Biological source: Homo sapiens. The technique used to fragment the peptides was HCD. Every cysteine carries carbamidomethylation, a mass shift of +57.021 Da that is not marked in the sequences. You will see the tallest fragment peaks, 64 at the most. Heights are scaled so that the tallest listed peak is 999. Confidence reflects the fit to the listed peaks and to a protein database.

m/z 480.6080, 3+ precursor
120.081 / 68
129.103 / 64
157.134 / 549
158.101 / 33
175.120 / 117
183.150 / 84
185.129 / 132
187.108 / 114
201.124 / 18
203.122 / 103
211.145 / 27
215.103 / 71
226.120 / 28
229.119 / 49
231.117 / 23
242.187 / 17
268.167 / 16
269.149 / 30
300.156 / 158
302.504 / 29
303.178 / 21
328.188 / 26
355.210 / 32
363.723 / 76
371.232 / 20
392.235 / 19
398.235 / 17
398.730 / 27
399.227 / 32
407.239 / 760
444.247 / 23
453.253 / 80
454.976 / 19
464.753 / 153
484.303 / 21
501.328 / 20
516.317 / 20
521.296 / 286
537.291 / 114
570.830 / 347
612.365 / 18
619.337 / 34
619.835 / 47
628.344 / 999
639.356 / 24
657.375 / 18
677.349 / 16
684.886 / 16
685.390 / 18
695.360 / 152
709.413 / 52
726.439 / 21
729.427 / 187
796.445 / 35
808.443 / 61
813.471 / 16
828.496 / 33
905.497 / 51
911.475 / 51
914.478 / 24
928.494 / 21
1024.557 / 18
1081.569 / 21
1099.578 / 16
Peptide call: AIDVLDSPQAVRR (secure, 99%)
Calculated monoisotopic mass: 1438.7892 Da
Precursor mass error: +9.0 ppm
Precursor neutral mass: 1438.802 Da
Stretches of unproven order: P8-Q9, A10-R12
Identified fragments:
120.081 / 68 (unassigned)
129.103 / 64 (unassigned)
157.134 / 549 (a2)
158.101 / 33 (unassigned)
175.120 / 117 (y1)
183.150 / 84 (unassigned)
185.129 / 132 (b2)
187.108 / 114 (internal DV-CO)
201.124 / 18 (internal ID-CO)
203.122 / 103 (unassigned)
211.145 / 27 (unassigned)
215.103 / 71 (internal DV)
226.120 / 28 (internal PQ)
229.119 / 49 (internal ID)
231.117 / 23 (unassigned)
242.187 / 17 (unassigned)
268.167 / 16 (unassigned)
269.149 / 30 (unassigned)
300.156 / 158 (b3)
302.504 / 29 (unassigned)
303.178 / 21 (unassigned)
328.188 / 26 (internal IDV)
355.210 / 32 (y6-NH3²⁺)
363.723 / 76 (y6²⁺)
371.232 / 20 (a4)
392.235 / 19 (unassigned)
398.235 / 17 (y7-H2O²⁺)
398.730 / 27 (y7-NH3²⁺)
399.227 / 32 (b4)
407.239 / 760 (y7²⁺)
444.247 / 23 (unassigned)
453.253 / 80 (unassigned)
454.976 / 19 (unassigned)
464.753 / 153 (y8²⁺)
484.303 / 21 (y4-NH3)
501.328 / 20 (y4)
516.317 / 20 (unassigned)
521.296 / 286 (y9²⁺)
537.291 / 114 (unassigned)
570.830 / 347 (y10²⁺)
612.365 / 18 (y5-NH3)
619.337 / 34 (y11-H2O²⁺)
619.835 / 47 (y11-NH3²⁺)
628.344 / 999 (y11²⁺)
639.356 / 24 (unassigned)
657.375 / 18 (unassigned)
677.349 / 16 (unassigned)
684.886 / 16 (y12²⁺)
685.390 / 18 (y12²⁺ iso1)
695.360 / 152 (unassigned)
709.413 / 52 (y6-NH3)
726.439 / 21 (y6)
729.427 / 187 (unassigned)
796.445 / 35 (y7-NH3)
808.443 / 61 (unassigned)
813.471 / 16 (y7)
828.496 / 33 (unassigned)
905.497 / 51 (unassigned)
911.475 / 51 (y8-NH3)
914.478 / 24 (unassigned)
928.494 / 21 (y8)
1024.557 / 18 (y9-NH3)
1081.569 / 21 (unassigned)
1099.578 / 16 (unassigned)